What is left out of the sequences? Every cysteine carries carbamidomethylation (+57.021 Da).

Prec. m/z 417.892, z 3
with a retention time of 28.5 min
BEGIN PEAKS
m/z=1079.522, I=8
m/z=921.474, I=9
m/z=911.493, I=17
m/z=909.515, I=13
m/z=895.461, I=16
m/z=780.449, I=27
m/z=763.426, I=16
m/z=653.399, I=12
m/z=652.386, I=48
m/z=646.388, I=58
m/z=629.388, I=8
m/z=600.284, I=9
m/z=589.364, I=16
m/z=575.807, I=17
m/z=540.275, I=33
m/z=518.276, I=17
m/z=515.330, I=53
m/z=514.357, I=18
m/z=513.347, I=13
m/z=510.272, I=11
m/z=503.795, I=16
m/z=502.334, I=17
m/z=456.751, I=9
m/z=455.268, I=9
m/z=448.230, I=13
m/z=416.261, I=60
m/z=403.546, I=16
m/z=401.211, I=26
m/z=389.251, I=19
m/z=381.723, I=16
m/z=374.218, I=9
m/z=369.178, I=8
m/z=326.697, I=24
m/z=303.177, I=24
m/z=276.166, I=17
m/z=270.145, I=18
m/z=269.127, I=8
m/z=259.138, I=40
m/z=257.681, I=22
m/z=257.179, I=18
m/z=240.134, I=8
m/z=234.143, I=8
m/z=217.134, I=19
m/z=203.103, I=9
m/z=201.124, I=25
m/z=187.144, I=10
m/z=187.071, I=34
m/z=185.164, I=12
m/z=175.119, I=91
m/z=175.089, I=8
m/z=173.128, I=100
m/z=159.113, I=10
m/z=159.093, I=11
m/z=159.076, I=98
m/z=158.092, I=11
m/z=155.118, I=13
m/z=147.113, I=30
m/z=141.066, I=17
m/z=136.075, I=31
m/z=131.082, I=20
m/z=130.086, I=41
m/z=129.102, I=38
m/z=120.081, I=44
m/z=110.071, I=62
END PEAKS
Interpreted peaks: 173.128 [a2], 175.119 [y1], 110.071 [immonium H], 416.261 [y3], 515.330 [y4], 652.386 [y5], 780.449 [y6], 201.124 [b2], 326.697 [y5 2+], 303.177 [y2], 270.145 [b3], 911.493 [y7], 575.807 [y10 2+], 763.426 [y6-NH3], 158.092 [y1-NH3], 600.284 [b6], 240.134 [internal VS(-h2o)A], 369.178 [b7 2+]
Possible peptides:
1. TVS(-h2o)AMQHVLQR | 85%
Modified residues: dehydration on S3 | Theoretical neutral mass: 1250.6554 Da | Share of listed intensity explained: 40% | Bond coverage: 10 of 10 | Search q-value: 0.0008 | Protein's organism: Mus musculus | Observed mass: 1250.654 Da

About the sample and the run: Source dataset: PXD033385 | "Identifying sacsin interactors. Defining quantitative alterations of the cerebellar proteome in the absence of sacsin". The study's record names Homo sapiens and Mus musculus. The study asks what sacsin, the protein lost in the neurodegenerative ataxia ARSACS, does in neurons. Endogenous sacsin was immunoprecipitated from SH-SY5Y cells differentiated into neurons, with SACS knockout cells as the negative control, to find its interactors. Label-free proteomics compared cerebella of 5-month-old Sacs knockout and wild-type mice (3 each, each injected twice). Experimental condition: strain: C57BL/6; material: cerebellum; genotype: wild type; extract: whole tissue lysate (8 M urea); method: Orbitrap Exploris 480. The protease here was trypsin. Ion dissociation was performed by HCD.